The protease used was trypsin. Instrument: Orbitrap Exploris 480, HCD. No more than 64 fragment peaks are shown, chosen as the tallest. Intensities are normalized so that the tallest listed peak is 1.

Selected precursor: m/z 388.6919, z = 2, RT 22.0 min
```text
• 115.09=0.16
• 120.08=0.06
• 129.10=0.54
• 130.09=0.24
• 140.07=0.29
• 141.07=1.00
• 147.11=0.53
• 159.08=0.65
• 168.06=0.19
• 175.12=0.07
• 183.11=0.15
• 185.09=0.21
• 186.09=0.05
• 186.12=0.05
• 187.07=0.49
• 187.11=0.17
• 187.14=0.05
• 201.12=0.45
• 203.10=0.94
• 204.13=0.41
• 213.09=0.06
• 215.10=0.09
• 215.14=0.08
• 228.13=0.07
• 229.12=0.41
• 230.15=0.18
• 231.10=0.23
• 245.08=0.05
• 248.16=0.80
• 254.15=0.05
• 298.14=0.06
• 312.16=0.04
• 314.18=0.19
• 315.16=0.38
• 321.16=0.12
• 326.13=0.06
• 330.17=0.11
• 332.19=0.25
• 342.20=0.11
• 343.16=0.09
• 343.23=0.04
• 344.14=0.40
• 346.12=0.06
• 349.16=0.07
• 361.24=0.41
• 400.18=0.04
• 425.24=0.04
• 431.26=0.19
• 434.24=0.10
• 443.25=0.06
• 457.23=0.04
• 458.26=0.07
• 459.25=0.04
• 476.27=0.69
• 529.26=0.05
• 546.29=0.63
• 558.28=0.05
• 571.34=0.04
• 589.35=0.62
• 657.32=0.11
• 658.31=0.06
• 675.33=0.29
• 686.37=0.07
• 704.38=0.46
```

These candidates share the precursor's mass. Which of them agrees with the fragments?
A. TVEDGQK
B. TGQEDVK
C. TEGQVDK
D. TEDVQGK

It's D: TEDVQGK. Series b and y, matched ions: 5 for A, 3 for B, 4 for C and 8 for D.

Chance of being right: 0.99
Peak labels: {"203.10": "a2", "546.29": "y5", "129.10": "y1-H2O", "147.11": "y1", "204.13": "y2", "344.14": "internal EDV", "315.16": "y3-NH3", "675.33": "y6", "332.19": "y3", "130.09": "y1-NH3", "231.10": "b2", "314.18": "y3-H2O", "431.26": "y4", "187.11": "y2-NH3", "657.32": "y6-H2O", "343.16": "internal DVQ", "346.12": "b3", "213.09": "b2-H2O", "326.13": "internal EDV-H2O", "658.31": "y6-NH3", "186.12": "y2-H2O", "529.26": "y5-NH3", "400.18": "internal DVQG"}